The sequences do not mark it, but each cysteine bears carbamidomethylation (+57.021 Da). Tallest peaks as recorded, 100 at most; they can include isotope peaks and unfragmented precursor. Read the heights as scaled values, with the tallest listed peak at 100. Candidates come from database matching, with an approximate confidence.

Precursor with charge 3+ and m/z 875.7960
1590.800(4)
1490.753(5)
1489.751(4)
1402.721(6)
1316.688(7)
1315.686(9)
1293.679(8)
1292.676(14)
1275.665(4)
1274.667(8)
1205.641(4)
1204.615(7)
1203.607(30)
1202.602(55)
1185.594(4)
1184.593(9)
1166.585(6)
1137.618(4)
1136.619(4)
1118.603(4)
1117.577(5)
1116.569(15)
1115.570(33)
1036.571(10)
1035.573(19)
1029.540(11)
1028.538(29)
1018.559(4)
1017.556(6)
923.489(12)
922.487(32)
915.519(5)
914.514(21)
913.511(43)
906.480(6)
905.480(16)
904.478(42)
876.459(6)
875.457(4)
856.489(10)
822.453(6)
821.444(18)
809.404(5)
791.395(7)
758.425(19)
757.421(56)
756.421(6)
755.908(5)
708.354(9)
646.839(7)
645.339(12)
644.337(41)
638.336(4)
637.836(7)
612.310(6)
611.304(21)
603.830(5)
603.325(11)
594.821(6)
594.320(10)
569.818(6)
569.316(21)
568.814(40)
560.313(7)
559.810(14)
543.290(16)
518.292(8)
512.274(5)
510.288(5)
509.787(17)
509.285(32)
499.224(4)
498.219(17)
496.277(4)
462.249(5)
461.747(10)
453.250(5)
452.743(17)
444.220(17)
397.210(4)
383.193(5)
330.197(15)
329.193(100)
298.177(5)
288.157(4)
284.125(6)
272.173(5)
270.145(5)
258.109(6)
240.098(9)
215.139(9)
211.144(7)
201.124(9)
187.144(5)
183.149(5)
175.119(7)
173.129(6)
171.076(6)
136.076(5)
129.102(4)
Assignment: IPADVDPLTITSSLSSDGVLTVN(deam)GPR
Reliability: 98%
Also possible: none found
PTMs: deamidation on N23
Molecular formula: C113H189N29O42
Calculated mass: 2624.3545 Da
Precursor error: +4.4 ppm
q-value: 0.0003
Protein match: Alpha-crystallin B chain (CRYAB, P02511)
Species: Homo sapiens
Neutral mass: 2624.366 Da
Identified fragments: 173.129 (internal SL-CO), 175.119 (y(1)+), 183.149 (a(2)+), 187.144 (internal LT-CO), 201.124 (internal SL), 211.144 (b(2)+), 215.139 (internal LT), 270.145 (internal SSL-H2O), 272.173 (y(2)+), 284.125 (internal PAD), 288.157 (internal SSL), 329.193 (y(3)+), 330.197 (y(3)+ iso1), 383.193 (internal PADV), 397.210 (b(4)+), 444.220 (y(4)+), 496.277 (b(5)+), 498.219 (internal PADVD), 499.224 (internal PADVD iso1), 543.290 (y(5)+), 611.304 (b(6)+), 612.310 (b(6)+ iso1), 644.337 (y(6)+), 645.339 (y(6)+ iso1), 708.354 (b(7)+), 757.421 (y(7)+), 758.425 (y(7)+ iso1), 821.444 (b(8)+), 822.453 (b(8)+ iso1), 856.489 (y(8)+), 904.478 (b(9)-H2O+), 905.480 (b(9)-H2O+ iso1), 906.480 (b(9)-H2O+ iso2), 913.511 (y(9)+), 914.514 (y(9)+ iso1), 915.519 (y(9)+ iso2), 922.487 (b(9)+), 923.489 (b(9)+ iso1), 1017.556 (b(10)-H2O+), 1018.559 (b(10)-H2O+ iso1), 1028.538 (y(10)+), 1029.540 (y(10)+ iso1), 1035.573 (b(10)+), 1036.571 (b(10)+ iso1), 1115.570 (y(11)+), 1116.569 (y(11)+ iso1), 1117.577 (y(11)+ iso2), 1118.603 (b(11)-H2O+), 1136.619 (b(11)+), 1137.618 (b(11)+ iso1), 1184.593 (y(12)-H2O+), 1185.594 (y(12)-H2O+ iso1), 1202.602 (y(12)+), 1203.607 (y(12)+ iso1), 1204.615 (y(12)+ iso2), 1205.641 (b(12)-H2O+), 1292.676 (b(13)-H2O+), 1293.679 (b(13)-H2O+ iso1), 1315.686 (y(13)+), 1316.688 (y(13)+ iso1), 1402.721 (y(14)+), 1489.751 (y(15)+), 1490.753 (y(15)+ iso1), 1590.800 (y(16)+)

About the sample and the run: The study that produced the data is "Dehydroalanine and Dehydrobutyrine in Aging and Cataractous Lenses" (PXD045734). Taxonomy: Homo sapiens. Experimental condition: material: lens fiber cells; extract: urea-insoluble fraction; lens region: inner nucleus. Proteins were digested with trypsin. The measurements used Q Exactive as the mass spectrometer and HCD for fragmentation.